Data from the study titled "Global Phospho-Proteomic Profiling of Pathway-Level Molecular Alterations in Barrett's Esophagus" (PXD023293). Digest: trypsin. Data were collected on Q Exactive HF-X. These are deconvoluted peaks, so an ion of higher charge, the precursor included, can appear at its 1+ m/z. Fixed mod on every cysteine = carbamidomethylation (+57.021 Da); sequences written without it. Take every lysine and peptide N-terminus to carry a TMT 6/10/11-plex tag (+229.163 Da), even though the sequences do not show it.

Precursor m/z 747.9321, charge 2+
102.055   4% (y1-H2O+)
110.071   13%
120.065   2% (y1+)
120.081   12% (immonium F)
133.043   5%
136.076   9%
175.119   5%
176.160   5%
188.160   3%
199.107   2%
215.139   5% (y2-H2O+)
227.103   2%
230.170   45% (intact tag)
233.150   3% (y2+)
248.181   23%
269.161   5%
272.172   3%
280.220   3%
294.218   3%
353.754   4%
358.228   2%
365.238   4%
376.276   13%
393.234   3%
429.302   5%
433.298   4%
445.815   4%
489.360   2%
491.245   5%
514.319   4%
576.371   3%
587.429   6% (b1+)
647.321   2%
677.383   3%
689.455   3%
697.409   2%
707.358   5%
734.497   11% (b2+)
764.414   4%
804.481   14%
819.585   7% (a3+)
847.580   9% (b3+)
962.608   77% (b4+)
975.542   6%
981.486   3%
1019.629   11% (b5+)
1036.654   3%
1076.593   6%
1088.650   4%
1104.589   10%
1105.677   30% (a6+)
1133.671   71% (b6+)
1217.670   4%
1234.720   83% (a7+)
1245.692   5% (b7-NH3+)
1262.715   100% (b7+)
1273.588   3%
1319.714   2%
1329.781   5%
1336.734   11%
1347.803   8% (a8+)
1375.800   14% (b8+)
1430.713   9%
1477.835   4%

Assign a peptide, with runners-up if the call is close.
#1 KFLDGNELT, probability 99%

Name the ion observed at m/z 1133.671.
m/z 1133.671 is identified as b6+, representing the first 6 residues (KFLDGN), charge 1+.

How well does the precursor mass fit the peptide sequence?
The m/z calculates to 747.9320, so the error is +0.1 ppm.